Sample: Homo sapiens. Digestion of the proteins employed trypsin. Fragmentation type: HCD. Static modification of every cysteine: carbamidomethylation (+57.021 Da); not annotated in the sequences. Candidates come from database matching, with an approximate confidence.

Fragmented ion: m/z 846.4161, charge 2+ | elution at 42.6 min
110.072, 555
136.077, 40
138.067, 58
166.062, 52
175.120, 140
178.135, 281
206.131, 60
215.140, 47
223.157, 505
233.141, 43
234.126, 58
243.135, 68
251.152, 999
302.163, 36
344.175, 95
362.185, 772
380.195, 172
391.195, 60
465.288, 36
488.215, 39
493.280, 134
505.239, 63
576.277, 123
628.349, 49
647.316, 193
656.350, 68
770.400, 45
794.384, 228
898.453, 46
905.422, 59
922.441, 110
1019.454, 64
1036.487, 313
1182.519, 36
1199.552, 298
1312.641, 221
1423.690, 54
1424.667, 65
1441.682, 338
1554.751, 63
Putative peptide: HLELYNQFAANSER
Match confidence: very strong, 99%
PTMs: none; Monoisotopic mass: 1690.8063 Da; Intensity explained: 88%; Protein match: Rho guanine nucleotide exchange factor 39 (ARHGEF39, Q8N4T4); Protein positions: 99-112; Observed mass: 1690.818 Da
Marked peaks: 251.15 b2+, 362.19 b3-H2O+, 110.07 Imm-H, 223.16 a2+, 1441.68 y12+, 1036.49 y9+, 1199.55 y10+, 794.38 y7+, 1312.64 y11+, 647.32 y6+, 380.20 b3+, 175.12 y1+, 493.28 b4+, 576.28 y5+, 922.44 y8+, 656.35 b5+, 243.14 internal-LE, 1019.45 y9-NH3+, 505.24 y4+, 1554.75 y13+, 391.20 y3+, 905.42 y8-NH3+, 628.35 a5+, 215.14 internal-LE-CO, 898.45 b7+, 233.14 b2-H2O+, 136.08 Imm-Y, 488.22 y4-NH3+, 1182.52 y10-NH3+, 465.29 a4+